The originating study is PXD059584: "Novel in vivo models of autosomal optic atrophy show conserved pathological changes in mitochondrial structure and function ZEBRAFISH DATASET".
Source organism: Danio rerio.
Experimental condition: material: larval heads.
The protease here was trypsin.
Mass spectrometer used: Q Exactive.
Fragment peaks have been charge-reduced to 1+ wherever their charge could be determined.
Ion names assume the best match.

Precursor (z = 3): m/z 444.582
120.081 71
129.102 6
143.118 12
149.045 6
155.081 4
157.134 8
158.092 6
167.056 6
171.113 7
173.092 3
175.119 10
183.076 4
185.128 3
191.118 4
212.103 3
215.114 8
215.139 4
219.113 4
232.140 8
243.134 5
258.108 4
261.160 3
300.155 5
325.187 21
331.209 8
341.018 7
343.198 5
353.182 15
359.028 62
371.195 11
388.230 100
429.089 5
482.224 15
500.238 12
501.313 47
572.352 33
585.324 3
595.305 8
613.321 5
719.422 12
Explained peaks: y1 = 175.119, y2 = 232.140, y3 = 331.209, y4 = 388.230, y5 = 501.313, y6 = 572.352, y7 = 719.422, b3 = 258.108, b4 = 371.195, b5 = 500.238, b6 = 613.321, y1-17 = 158.092, y2-17 = 215.114, b2-18 = 183.076, b4-18 = 353.182, b5-18 = 482.224, b6-18 = 595.305, a2 = 173.092, a4 = 343.198, a6 = 585.324, internal GI-28 = 143.118, internal AI-28 = 157.134, internal GI = 171.113, internal AI = 185.128, internal FA-28 = 191.118, internal IE-28 = 215.139, internal FA = 219.113, internal IE = 243.134, internal IF = 261.160, internal GIE = 300.155, Imm-F = 120.081
Possible sequences: {"EAGIEIFAIGVGR": "99%"}
Modifications: none
Molecular formula: C60H98N16O18
Calculated mass: 1330.7245 Da
Explained intensity: 78%
Taxon: Danio rerio
Observed mass: 1330.724 Da
Residues whose order the peaks leave open: E1-G3